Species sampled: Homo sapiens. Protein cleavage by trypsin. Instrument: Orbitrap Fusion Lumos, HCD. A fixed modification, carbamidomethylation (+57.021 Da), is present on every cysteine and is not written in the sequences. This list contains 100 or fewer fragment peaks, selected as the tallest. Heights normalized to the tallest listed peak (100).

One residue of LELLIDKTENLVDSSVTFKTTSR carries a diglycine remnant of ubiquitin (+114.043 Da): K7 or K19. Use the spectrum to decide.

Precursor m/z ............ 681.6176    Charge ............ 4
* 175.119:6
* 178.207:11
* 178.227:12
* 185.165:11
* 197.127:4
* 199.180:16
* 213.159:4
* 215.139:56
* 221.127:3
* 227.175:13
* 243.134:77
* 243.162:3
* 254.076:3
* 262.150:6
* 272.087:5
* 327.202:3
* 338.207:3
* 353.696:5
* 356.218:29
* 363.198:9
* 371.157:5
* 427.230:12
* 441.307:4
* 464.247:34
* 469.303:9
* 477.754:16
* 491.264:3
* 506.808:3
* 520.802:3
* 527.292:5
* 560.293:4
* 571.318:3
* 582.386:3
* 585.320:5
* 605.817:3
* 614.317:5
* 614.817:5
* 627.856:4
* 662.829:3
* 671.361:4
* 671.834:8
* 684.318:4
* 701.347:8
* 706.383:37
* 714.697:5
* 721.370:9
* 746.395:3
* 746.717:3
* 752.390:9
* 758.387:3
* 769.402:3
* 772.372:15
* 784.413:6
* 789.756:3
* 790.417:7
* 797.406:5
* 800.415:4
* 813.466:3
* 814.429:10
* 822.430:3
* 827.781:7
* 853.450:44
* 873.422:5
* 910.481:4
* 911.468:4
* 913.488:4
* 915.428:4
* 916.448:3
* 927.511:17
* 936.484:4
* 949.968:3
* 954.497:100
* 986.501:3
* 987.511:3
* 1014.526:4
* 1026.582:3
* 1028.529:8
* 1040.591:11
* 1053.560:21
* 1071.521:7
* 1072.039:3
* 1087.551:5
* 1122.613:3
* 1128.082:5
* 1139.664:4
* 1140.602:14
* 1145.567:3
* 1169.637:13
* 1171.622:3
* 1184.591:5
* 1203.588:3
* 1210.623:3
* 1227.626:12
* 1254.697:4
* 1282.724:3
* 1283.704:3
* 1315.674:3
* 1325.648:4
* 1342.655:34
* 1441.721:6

The site is K19: LELLIDKTENLVDSSVTFK[+114.0429]TTSR. K19 fits y5 at 706.383, y6 at 853.450 and y7 at 954.497; the alternative, K7, fails to.

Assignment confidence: very high
Ions assigned: y1 (175.119), int(LV-28) (185.165), int(LL-28) (199.180), int(LV) (213.159), a2 (215.139), int(LL) (227.175), b2 (243.134), y2 (262.150), int(NLV) (327.202), b3-18 (338.207), y5(2+) (353.696), b3 (356.218), y3 (363.198), y6(2+) (427.230), a4 (441.307), y4 (464.247), b4 (469.303), y7(2+) (477.754), int(TFK[+114.0429]) (491.264), y8(2+) (527.292), b5 (582.386), b10(2+) (585.320), y10-17(2+) (605.817), y10(2+) (614.317), y10(2+) iso1 (614.817), y11-18(2+) (662.829), y11(2+) (671.834), y5 (706.383), y18(3+) (714.697), y12(2+) (721.370), y19(3+) (752.390), y13-17(2+) (769.402), y21(3+) (827.781), y6 (853.450), y7-18 (936.484), y16(2+) (949.968), y7 (954.497), y8 (1053.560), y18(2+) (1071.521), y19(2+) (1128.082), y9 (1140.602), b10 (1169.637), y10-17 (1210.623), y10 (1227.626), b11 (1282.724), y11-17 (1325.648), y11 (1342.655), y12 (1441.721)